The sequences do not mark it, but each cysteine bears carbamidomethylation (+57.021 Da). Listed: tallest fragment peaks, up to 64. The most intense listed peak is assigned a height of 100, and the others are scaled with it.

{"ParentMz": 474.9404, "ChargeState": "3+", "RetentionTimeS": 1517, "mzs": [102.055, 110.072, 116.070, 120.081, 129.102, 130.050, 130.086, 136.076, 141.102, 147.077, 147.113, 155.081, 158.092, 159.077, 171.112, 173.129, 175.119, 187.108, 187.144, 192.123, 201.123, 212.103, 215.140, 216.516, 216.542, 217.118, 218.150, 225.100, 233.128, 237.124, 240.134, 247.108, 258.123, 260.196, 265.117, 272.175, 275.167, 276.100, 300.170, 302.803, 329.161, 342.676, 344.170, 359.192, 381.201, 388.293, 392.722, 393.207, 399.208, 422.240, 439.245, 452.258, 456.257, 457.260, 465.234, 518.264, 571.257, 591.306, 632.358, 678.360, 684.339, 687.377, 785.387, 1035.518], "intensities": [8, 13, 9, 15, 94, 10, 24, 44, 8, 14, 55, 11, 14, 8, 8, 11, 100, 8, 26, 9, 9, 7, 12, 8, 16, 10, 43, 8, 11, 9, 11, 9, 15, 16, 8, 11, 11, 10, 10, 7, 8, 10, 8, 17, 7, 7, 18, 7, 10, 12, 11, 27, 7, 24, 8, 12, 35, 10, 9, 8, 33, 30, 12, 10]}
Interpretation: SHRPVTLEDLKK (confidence 90%)
Modifications: none | Molecular formula: C62H107N19O19 | Monoisotopic mass: 1421.7991 Da | Mass error: +0.2 ppm | Explained intensity: 24% | Bonds covered: 6 of 11 | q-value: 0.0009 | Precursor neutral mass: 1421.799 Da | Order taken from the database: S1-H2, P4-T6, E8-D9, L10-K11
Fragment matches: 147.113 [y1+]; 388.293 [y3+]; 632.358 [y5+]; 225.100 [b2+]; 381.201 [b3+]; 678.360 [b6+]; 1035.518 [b9+]; 518.264 [b9++]; 129.102 [y1-H2O+]; 130.086 [y1-NH3+]; 102.055 [imm E]; 110.072 [imm H]

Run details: Source organism: Mus musculus. Recorded for this sample: strain: C57BL/6; material: jejunum enterocytes. The digesting enzyme was trypsin. Tandem mass spectra were obtained by HCD.